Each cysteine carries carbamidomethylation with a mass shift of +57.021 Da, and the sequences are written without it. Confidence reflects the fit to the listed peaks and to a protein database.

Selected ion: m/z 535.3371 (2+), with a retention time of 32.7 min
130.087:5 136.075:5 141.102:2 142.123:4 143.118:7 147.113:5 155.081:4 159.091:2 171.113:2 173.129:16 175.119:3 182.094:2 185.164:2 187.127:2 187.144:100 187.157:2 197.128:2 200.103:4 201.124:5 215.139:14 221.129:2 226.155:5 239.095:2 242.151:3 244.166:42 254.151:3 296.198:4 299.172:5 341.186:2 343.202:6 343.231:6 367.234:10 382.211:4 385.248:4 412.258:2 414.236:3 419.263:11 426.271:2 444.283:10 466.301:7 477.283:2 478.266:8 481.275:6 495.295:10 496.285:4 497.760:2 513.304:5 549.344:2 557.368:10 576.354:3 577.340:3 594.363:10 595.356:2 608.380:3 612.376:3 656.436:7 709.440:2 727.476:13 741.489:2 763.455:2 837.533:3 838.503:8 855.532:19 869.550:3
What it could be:
1. TIQAVLTVPK (prob. 99%)
Modifications: none
Chemical formula: C49H88N12O14
Error: +5.0 ppm
Explained intensity: 74%
Bonds covered: 8 of 9
Organism: Mus musculus
Order not fixed by the main ion series: T1-I2
Ions assigned:
- y1, 147.11
- y2, 244.17
- y3, 343.23
- y4, 444.28
- y5, 557.37
- y6, 656.44
- y7, 727.48
- y8, 855.53
- b2, 215.14
- b3, 343.20
- b4, 414.24
- b5, 513.30
- y1-NH3, 130.09
- y2-H2O, 226.16
- y4-H2O, 426.27
- y8-NH3, 838.50
- y8-H2O^2, 419.26
- b2-H2O, 197.13
- b5-H2O, 495.30
- b6-H2O, 608.38
- a2, 187.14
- int. AV-CO, 143.12
- int. AV, 171.11
- int. TV-CO, 173.13
- int. QA, 200.10
- int. TV, 201.12
- int. IQ, 242.15
- int. QAV, 299.17
- int. AVLT, 385.25
- int. IQAV, 412.26

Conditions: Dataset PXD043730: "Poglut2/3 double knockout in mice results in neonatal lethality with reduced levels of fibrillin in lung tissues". The biological source of the sample is Mus musculus. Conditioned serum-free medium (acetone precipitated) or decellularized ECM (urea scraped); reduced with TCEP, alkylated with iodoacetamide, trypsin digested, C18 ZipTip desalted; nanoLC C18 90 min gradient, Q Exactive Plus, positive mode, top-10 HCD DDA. Protein cleavage by trypsin. Peptides were fragmented with HCD.